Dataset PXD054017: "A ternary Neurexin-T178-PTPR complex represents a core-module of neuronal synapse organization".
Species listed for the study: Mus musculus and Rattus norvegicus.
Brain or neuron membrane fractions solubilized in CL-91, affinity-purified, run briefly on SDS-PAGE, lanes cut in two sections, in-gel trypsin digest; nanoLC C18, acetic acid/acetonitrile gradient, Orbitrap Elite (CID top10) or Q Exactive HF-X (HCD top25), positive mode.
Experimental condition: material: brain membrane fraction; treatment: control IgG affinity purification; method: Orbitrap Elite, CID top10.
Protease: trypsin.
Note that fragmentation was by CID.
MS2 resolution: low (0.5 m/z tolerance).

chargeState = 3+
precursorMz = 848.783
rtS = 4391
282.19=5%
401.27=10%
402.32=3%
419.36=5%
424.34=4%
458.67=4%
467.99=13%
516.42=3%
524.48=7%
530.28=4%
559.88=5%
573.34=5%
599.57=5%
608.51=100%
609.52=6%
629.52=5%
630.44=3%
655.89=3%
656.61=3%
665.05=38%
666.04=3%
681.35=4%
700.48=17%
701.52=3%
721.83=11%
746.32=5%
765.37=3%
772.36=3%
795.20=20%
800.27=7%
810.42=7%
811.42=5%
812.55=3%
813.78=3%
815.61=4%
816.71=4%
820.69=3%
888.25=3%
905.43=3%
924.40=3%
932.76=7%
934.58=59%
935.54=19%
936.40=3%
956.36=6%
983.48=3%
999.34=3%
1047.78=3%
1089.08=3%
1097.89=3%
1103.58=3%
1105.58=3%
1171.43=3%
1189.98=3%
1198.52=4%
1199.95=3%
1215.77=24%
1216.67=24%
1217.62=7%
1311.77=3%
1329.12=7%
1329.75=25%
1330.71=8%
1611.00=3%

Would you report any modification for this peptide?
Modified: yes (trioxidation on C6).

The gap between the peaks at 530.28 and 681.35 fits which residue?
The gap amounts to 151.07; the matching residue is cysteine (C) with trioxidation at residue mass 150.99.

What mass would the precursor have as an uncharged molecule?
The expression (m/z − 1.00728) × 3 evaluates to 2543.327 Da.

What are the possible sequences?
1. KGSQEC(triox)FQFILPALPHAIDLLR | fairly high

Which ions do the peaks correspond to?
401.27 y3 or b4, 419.36 y7++, 467.99 y8++, 516.42 y4, 530.28 b5, 559.88 y10++, 608.51 y11++, 629.52 y5, 665.05 y12++, 681.35 b6, 700.48 y6, 701.52 y6 iso1, 721.83 y13++, 795.20 y14++, 810.42 b7-H2O, 932.76 y16++, 934.58 y8, 935.54 y8 iso1, 956.36 b8, 1047.78 y9, 1103.58 b9, 1198.52 b10-H2O, 1215.77 y11, 1329.75 b11, 1330.71 b11 iso1, 1611.00 b14